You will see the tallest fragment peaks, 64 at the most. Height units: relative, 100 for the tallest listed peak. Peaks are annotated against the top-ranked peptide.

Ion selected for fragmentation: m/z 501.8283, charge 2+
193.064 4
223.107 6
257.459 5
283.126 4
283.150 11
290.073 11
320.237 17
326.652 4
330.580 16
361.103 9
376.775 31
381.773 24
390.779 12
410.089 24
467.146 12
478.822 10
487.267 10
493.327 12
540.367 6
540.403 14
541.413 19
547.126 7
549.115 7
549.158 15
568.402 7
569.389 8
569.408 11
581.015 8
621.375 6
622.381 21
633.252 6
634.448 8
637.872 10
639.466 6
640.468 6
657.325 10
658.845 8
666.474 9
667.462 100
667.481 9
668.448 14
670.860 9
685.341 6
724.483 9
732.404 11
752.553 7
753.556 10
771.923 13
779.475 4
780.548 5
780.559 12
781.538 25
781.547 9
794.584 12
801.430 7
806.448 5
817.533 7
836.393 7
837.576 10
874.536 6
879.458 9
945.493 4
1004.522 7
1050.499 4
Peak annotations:
223.107	y2
381.773	b7-H2O²⁺
390.779	b7²⁺
540.403	a5
568.402	b5
639.466	a6
667.462	b6
752.553	a7
780.548	b7
817.533	y7
837.576	b8
874.536	y8
Putative peptide: KGRLIVIGF [0.95]
Modified residues: none; Calculated monoisotopic mass: 1001.6386 Da; Precursor mass error: +3.4 ppm; Protein match: Prostaglandin reductase-3 (Ptgr3, Q8BGC4); Residues: 263-271; Precursor neutral mass: 1001.642 Da

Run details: Species of origin: Mus musculus. Conditions of this sample: material: plasma; extract: endogenous peptide extract. Measurement was carried out with no protease digestion. The mass spectrometer was timsTOF HT.